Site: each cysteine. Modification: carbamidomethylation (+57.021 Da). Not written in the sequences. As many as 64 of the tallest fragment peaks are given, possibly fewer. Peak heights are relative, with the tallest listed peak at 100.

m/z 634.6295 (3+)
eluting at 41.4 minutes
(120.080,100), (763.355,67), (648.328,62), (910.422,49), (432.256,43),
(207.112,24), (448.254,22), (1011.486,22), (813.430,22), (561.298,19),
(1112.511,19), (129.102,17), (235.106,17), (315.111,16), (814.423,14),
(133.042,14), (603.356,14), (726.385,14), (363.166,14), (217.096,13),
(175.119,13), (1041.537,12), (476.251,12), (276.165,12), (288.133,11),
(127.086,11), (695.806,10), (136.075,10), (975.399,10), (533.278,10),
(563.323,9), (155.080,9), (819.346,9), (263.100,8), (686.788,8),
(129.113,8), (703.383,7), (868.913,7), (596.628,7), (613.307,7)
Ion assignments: 175.119 y1 | 276.165 y2 | 432.256 y4 | 561.298 y5 | 648.328 y6 | 763.355 y7 | 910.422 y8 | 1011.486 y9 | 1112.511 y10 | 235.106 b2 | 363.166 b4 | 476.251 b5 | 533.278 b6 | 217.096 b2-H2O | 288.133 b3-H2O | 207.112 a2 | 448.254 a5 | 127.086 int. GP-CO | 155.080 int. GP | 263.100 int. FD | 315.111 int. GPC | 120.080 imm. F | 129.113 imm. R | 133.042 imm. C(cam)
Match: FSAGIGPCTTFDSEGVTR
Assignment confidence: 99%
Formula: C81H124N22O29S
Theoretical neutral mass: 1900.8625 Da
Explained intensity: 77%
Protein: TPR_REGION domain-containing protein (CELE_D2005.4, Q93410)
Protein positions: 196-213
Taxon: Caenorhabditis elegans
Order taken from the database: F1-S2, A3-G4, P7-C8, G15-V16

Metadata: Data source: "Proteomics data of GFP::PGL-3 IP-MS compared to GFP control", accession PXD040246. The biological material was derived from Caenorhabditis elegans. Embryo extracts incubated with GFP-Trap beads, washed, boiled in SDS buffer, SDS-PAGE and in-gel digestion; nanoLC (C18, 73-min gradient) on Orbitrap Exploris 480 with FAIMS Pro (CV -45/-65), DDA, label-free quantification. Sample details: material: embryos; treatment: heat stress (26 °C); extract: GFP-Trap immunoprecipitation. The digest was prepared with trypsin. Setup: Orbitrap Exploris 480, HCD.